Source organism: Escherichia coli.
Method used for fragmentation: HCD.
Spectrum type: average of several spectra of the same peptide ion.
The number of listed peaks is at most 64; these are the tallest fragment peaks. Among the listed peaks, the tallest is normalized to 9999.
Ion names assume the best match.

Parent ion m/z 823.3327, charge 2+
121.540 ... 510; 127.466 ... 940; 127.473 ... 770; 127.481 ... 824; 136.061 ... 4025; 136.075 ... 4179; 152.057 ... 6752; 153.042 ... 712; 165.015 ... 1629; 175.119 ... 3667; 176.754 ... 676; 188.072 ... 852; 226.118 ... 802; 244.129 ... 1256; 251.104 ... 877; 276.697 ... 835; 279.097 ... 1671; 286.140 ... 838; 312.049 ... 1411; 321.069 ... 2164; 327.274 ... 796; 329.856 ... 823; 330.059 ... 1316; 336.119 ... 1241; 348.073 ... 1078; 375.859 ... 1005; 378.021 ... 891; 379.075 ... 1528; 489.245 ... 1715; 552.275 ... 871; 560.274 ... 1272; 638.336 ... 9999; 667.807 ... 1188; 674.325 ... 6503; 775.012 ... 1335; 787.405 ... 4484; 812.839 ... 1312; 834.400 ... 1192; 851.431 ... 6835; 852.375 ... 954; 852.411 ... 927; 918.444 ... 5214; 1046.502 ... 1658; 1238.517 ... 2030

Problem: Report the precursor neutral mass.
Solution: It comes to 1644.651 Da, via (m/z − 1.00728) × 2.

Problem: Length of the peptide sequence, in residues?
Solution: A total of 14 residues.

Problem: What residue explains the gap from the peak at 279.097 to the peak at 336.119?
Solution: Observed 57.022, residue mass 57.021, matched to glycine (G).

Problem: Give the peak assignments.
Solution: 175.119 y1 +R, 489.245 y4 +NAE, 560.274 y5 +A, 674.325 y6 +N, 787.405 y7 +I, 918.444 y8 +M, 1046.502 y9 +Q, 279.097 b2 +YD, 336.119 b3 +G, 251.104 a2, 136.075 immonium Y

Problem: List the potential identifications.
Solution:
- YDGEC(diox)QMINANAER: 0.99

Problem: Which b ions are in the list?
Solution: b2 and b3.

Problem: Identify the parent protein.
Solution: 2',3'-cyclic-nucleotide 2'-phosphodiesterase/3'-nucleotidase (cpdB, P08331), residues 507 to 520.

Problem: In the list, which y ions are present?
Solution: y1, y4, y5, y6, y7, y8 and y9.

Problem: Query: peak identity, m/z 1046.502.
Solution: The signal at m/z 1046.502 corresponds to y9, namely the last 9 residues (QMINANAER), charge 1+.